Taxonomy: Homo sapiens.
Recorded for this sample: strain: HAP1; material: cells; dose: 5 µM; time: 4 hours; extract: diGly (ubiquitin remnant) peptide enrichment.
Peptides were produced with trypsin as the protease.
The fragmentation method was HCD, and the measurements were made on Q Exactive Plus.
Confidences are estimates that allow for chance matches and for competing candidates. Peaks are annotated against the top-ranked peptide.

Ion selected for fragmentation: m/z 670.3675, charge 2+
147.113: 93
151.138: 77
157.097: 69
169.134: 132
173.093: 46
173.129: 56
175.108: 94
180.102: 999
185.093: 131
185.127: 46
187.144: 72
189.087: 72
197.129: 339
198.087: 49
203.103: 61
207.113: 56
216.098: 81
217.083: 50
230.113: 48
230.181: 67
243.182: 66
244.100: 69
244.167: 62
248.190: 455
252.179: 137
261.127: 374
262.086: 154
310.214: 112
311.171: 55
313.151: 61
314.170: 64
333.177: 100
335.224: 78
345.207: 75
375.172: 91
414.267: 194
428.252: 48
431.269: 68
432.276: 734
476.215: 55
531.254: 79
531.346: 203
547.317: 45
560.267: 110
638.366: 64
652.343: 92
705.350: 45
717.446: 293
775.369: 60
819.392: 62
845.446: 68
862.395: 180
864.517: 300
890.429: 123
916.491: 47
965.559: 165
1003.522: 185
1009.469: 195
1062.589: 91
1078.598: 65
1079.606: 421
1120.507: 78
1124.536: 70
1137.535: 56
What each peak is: {"432.276": "y(4)", "248.190": "y(2)", "1079.606": "y(10)", "261.127": "b(2)", "197.129": "b(2)-CH4SO", "864.517": "y(8)", "717.446": "y(7)", "531.346": "y(5)", "414.267": "y(4)-H2O", "965.559": "y(9)", "262.086": "int(M[Oxidation]N)", "185.093": "int(PS)", "375.172": "b(3)", "1062.589": "y(10)-NH3", "216.098": "int(NT)", "335.224": "y(3)", "151.138": "y(1)", "157.097": "int(PS-CO)", "230.181": "y(2)-H2O", "638.366": "parent-CH4SO²⁺", "476.215": "b(4)", "311.171": "b(3)-CH4SO", "198.087": "int(NT-H2O)"}
Match: IM[Oxidation]NTFSVVPSPK[Label:2H(4)] (0.99)
Mods: oxidation on M2 and a SILAC label on K12 | Calculated mass: 1338.7155 Da | Precursor error: +3.7 ppm